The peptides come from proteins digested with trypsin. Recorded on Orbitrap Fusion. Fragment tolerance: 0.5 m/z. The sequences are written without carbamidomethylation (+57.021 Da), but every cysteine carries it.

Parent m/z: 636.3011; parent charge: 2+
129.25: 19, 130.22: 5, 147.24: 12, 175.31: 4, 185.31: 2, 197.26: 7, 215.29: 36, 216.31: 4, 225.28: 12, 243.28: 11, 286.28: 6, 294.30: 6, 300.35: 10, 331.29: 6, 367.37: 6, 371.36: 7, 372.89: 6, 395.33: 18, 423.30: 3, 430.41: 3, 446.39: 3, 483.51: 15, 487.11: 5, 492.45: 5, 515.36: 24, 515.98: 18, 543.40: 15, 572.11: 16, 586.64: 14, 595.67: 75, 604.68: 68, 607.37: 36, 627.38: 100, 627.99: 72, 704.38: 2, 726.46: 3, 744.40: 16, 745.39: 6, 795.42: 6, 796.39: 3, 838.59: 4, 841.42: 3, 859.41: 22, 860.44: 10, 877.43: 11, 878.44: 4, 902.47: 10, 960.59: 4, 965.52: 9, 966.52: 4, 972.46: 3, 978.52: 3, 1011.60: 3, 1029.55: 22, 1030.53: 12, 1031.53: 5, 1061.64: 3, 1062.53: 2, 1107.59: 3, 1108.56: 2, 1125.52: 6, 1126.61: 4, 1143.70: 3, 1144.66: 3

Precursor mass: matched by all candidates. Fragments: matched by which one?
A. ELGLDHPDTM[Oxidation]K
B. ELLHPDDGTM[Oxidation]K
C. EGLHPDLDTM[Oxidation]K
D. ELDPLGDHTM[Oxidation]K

A = ELGLDHPDTM[Oxidation]K. Matched b and y ions stand at 18 for A, 10 for B, 11 for C and 11 for D.

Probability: 99%
Annotation:
147.24,y1
294.30,y2
607.37,y5
744.40,y6
859.41,y7
972.46,y8
1029.55,y9
515.36,y9 2+
572.11,y10 2+
243.28,b2
300.35,b3
877.43,b8
978.52,b9
129.25,y1-H2O
726.46,y6-H2O
841.42,y7-H2O
1011.60,y9-H2O
225.28,b2-H2O
960.59,b9-H2O
1107.59,b10-H2O
215.29,a2
395.33,y3 or b4-H2O
627.38,parent-H2O 2+
745.39,y6 M+1
860.44,y7 M+1
878.44,b8 M+1
1030.53,y9 M+1
1108.56,b10-H2O M+1